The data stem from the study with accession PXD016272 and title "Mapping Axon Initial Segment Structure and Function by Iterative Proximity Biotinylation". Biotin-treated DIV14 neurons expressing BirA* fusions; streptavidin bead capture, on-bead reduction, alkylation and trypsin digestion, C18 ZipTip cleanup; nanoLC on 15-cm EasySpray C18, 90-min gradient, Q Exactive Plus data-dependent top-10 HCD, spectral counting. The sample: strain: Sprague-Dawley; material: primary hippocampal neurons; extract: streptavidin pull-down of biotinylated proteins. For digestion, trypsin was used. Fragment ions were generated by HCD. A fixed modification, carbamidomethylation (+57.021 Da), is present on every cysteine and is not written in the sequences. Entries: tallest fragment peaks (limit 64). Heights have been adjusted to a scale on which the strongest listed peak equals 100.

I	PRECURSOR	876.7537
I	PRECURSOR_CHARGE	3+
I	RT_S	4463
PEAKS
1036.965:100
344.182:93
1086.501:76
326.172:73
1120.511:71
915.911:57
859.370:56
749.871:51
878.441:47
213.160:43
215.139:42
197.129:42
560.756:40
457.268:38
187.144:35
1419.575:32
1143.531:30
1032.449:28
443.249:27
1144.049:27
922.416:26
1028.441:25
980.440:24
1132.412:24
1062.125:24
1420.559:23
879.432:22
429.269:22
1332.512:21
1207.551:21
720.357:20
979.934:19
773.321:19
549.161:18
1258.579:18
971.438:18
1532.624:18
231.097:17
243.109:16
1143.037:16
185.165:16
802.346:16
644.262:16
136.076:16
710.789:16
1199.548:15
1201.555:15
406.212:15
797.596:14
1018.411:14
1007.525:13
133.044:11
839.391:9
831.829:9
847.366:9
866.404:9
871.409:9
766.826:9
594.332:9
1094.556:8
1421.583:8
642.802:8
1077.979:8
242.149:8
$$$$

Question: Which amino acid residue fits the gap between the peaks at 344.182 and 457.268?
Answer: The gap amounts to 113.086; the matching residue is leucine or isoleucine (L/I) at residue mass 113.084.

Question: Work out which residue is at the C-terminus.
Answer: The residue is lysine (K).

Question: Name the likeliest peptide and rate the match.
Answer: ITEIVNQLNALSSLDEDHDDCVK (prob. 99%)

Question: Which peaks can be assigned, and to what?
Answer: y18++ (1036.97) | b3+ (344.18) | y19++ (1086.50) | b3-H2O+ (326.17) | y16++ (915.91) | y15++ (859.37) | int(IV) (213.16) | b2+ (215.14) | b2-H2O+ (197.13) | b4+ (457.27) | a2+ (187.14) | y12+ (1419.58) | y20++ isotope (1143.53) | int(TEIV) (443.25) | y18-NH3++ (1028.44) | y17++ isotope (980.44) | y9+ (1132.41) | a4+ (429.27) | y11+ (1332.51) | y21++ (1207.55) | y17++ (979.93) | y6+ (773.32) | y17-NH3++ (971.44) | y13+ (1532.62) | int(TE) (231.10) | int(NQ) (243.11) | y20++ (1143.04) | int(IV-CO) (185.17) | y14++ (802.35) | y3+ (406.21) | immonium C(cam) (133.04) | y13++ (766.83) | y19-NH3++ (1077.98) | int(QL) (242.15)

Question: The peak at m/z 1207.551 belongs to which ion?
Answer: The identity of the m/z 1207.551 peak is y21++: the last 21 residues (EIVNQLNALSSLDEDHDDCVK), charge 2+.

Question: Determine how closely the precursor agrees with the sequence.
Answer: The computed m/z is 876.7534; the error is therefore +0.3 ppm.

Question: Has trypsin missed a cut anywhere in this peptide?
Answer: No site was missed.